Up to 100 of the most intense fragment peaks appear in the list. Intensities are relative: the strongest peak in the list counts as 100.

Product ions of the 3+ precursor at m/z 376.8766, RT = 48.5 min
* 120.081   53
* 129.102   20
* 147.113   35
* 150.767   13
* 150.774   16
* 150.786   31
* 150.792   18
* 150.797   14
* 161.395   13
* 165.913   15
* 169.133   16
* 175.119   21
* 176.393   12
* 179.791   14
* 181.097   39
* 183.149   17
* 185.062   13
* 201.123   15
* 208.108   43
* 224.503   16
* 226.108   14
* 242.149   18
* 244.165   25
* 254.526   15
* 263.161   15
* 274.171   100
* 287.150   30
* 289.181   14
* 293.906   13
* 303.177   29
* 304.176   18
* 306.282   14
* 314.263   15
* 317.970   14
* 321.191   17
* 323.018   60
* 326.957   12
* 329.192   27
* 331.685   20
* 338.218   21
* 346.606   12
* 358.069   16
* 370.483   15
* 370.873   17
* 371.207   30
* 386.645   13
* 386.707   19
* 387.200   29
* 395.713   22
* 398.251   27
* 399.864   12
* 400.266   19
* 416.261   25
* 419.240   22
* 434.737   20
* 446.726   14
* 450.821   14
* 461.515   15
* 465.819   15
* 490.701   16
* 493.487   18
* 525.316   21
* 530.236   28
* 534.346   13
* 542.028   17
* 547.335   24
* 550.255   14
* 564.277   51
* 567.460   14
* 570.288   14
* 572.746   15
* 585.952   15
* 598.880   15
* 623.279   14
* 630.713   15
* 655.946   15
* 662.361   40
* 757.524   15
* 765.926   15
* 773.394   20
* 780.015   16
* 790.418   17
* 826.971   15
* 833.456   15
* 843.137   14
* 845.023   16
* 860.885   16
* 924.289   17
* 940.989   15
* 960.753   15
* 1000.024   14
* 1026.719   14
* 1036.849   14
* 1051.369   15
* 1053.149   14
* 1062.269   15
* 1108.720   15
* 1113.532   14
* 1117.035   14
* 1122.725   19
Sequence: QPLQDFRPK [99%]
Mods: none
Monoisotopic mass: 1127.6087 Da
Error: -0.7 ppm
Explained intensity: 29%
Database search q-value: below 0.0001
Species: Chlamydomonas reinhardtii
Marked peaks:
274.17 → y4 2+
120.08 → immonium F
564.28 → b5-H2O
208.11 → b2-H2O
662.36 → y5
147.11 → y1
387.20 → y6-NH3 2+
244.17 → y2
547.34 → y4
395.71 → y6 2+
129.10 → y1-H2O
773.39 → y6-NH3
331.69 → y5 2+
386.71 → y6-H2O 2+
400.27 → y3
321.19 → b3-H2O
370.87 → p-H2O 3+
790.42 → y6

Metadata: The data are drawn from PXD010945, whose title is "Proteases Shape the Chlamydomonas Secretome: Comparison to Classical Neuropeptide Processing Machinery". Origin (species): Chlamydomonas reinhardtii. Experimental condition: material: soluble secretome of mating gametes; extract: SDS-PAGE gel slice, tryptic digest. Digestion protease: trypsin. MS used: Orbitrap Fusion.